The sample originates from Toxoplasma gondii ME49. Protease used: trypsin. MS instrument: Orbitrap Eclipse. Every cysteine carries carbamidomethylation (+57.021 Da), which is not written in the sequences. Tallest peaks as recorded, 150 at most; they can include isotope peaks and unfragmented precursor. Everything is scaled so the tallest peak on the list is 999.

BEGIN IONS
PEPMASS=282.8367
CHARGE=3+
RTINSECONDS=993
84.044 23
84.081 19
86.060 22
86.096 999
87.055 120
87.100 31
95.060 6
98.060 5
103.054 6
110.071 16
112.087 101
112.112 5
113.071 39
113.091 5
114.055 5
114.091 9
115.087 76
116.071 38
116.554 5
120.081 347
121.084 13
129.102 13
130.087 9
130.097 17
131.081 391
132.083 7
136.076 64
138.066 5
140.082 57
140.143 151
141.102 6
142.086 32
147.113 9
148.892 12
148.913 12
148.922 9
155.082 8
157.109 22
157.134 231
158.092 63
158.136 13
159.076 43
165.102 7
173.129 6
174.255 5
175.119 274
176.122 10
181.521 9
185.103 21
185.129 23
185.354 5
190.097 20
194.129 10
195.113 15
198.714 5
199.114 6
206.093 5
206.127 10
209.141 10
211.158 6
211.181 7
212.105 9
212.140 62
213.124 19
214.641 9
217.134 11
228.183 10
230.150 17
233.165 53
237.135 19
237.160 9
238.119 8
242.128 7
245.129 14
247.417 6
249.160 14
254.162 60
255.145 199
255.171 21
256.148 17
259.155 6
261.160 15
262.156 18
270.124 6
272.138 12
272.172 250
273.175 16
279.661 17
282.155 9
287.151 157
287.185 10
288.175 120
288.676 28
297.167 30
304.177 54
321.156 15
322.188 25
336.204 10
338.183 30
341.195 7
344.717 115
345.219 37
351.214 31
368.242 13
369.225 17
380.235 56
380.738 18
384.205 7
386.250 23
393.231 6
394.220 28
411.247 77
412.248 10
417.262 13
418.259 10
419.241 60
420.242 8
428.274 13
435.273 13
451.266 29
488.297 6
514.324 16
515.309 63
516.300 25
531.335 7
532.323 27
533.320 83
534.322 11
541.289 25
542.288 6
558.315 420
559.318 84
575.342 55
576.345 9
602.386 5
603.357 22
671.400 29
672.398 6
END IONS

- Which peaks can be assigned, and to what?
    175.119 y1 +R
  272.172 y2 +P
  428.274 y3 +R
  214.641 y3++
  575.342 y4 +F
  288.175 y4++
  344.717 y5++ +I
  380.235 y6++ +A
  159.076 b2 +SA
  157.109 y1-H2O
  158.092 y1-NH3
  254.162 y2-H2O
  255.145 y2-NH3
  411.247 y3-NH3
  206.127 y3-NH3++
  558.315 y4-NH3
  279.661 y4-NH3++
  671.400 y5-NH3
  336.204 y5-NH3++
  131.081 a2
  157.134 internal AI-CO
  185.129 internal AI
  233.165 internal IF-CO
  261.160 internal IF
  304.177 internal FR
  417.262 internal IFR
  488.297 internal AIFR
  86.096 immonium L/I
  112.087 immonium R-NH3
  120.081 immonium F
  87.100 immonium L/I isotope
  113.091 immonium R-NH3 isotope
  121.084 immonium F isotope
  132.083 a2 isotope
  158.136 internal AI-CO isotope
  176.122 y1 isotope
  256.148 y2-NH3 isotope
  273.175 y2 isotope
  288.676 y4++ isotope
  345.219 y5++ isotope
  380.738 y6++ isotope
  412.248 y3-NH3 isotope
  559.318 y4-NH3 isotope
  576.345 y4 isotope
  672.398 y5-NH3 isotope

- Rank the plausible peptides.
  SAIFRPR
Confidence: very high
Competing matches: none

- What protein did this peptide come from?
  Rhoptry neck protein RON3 (RON3, S8EX30), residues 799 to 805 (not unique: other genes encoding it, 1).

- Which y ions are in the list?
  y1, y2, y3, y4, y5 and y6.

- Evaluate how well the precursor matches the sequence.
  The theoretical m/z is 282.8363, which gives an error of +1.3 ppm.